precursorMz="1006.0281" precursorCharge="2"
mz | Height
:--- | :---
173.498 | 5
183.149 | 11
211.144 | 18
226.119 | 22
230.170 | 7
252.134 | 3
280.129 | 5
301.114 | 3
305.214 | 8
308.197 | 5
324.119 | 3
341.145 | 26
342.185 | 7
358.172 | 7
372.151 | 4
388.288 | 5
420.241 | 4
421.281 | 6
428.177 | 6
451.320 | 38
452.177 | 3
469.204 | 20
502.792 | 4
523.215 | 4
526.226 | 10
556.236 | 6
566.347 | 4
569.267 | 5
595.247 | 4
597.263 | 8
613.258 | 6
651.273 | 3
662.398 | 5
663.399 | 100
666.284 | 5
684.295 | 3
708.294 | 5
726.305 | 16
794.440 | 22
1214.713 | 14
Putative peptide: (+42.01)-ASPQDQGAPLPLMPDK(+304.21) (prob. 90%)
Chemical formula: C82[13C]7H144N20[15N]2O28S; Error: -0.0 ppm; Cleavages seen: 6 of 15; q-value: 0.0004; Protein match: non-specific serine/threonine protein kinase (Araf, A6JZR2); Residues: 2-17; Organism: Rattus norvegicus; Measured neutral mass: 2010.042 Da
Fragment matches: {"663.399": "y3", "451.320": "y1", "341.145": "internal-PQD", "794.440": "y4", "226.119": "internal-PQ", "469.204": "internal-PQDQ", "211.144": "internal-PL", "726.305": "b7", "1214.713": "y8", "183.149": "internal-PL-CO", "526.226": "internal-PQDQG", "305.214": "whole tag", "597.263": "internal-PQDQGA", "342.185": "internal-PLM", "421.281": "internal-PLPL", "428.177": "internal-SPQD", "280.129": "b3-H2O", "708.294": "b7-H2O", "308.197": "internal-PLP", "523.215": "b5-H2O", "566.347": "y2", "372.151": "internal-QDQ", "301.114": "internal-DQG", "651.273": "b6-H2O"}

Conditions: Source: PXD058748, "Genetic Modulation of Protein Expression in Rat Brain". The origin of the sample is Rattus norvegicus. The sample: material: whole brain. The sample was digested using trypsin. The peptide ions were fragmented by HCD; the mass spectrometer was Orbitrap Fusion.